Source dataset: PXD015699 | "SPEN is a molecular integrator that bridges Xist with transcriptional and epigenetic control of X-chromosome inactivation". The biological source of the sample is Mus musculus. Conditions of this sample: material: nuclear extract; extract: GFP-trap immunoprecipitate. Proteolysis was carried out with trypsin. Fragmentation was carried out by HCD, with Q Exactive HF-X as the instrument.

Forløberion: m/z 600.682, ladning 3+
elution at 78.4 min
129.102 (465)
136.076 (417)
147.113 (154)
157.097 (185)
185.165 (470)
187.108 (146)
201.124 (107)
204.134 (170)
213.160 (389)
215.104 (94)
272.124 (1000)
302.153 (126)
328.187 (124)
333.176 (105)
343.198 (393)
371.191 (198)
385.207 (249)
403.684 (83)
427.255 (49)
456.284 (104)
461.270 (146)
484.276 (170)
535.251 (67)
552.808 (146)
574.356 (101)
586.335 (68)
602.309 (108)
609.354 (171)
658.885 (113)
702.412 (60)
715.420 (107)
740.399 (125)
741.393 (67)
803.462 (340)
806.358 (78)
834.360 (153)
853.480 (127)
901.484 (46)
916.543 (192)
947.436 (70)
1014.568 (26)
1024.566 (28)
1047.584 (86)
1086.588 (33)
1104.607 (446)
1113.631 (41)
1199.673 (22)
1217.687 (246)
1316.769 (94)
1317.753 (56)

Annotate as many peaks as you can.
147.113 -> y1 | 204.134 -> y2 | 333.176 -> y3 | 461.270 -> y4 | 574.356 -> y5 | 702.412 -> y6 | 803.462 -> y7 | 916.543 -> y8 | 1047.584 -> y9 | 1104.607 -> y10 | 552.808 -> y10++ | 1217.687 -> y11 | 609.354 -> y11++ | 1316.769 -> y12 | 658.885 -> y12++ | 715.420 -> y13++ | 157.097 -> b2 | 272.124 -> b3 | 371.191 -> b4 | 484.276 -> b5 | 187.108 -> y2-NH3 | 343.198 -> y6-NH3++ | 1086.588 -> y10-H2O | 1199.673 -> y11-H2O | 129.102 -> a2 | 456.284 -> a5 | 185.165 -> internal VI-CO | 213.160 -> internal VI | 215.104 -> internal DV | 302.153 -> internal LGM | 328.187 -> internal DVI | 385.207 -> internal GDVI | 427.255 -> internal DVIV

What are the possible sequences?
VGDVIVLGMITQLKEGK
P(correct): 0.99
Probably co-isolated: MGRPDNYIIGFELFK, charge 3, m/z 600.64; its peaks: 740.399 -> y6 | 834.360 -> b7 | 853.480 -> y7 | 947.436 -> b8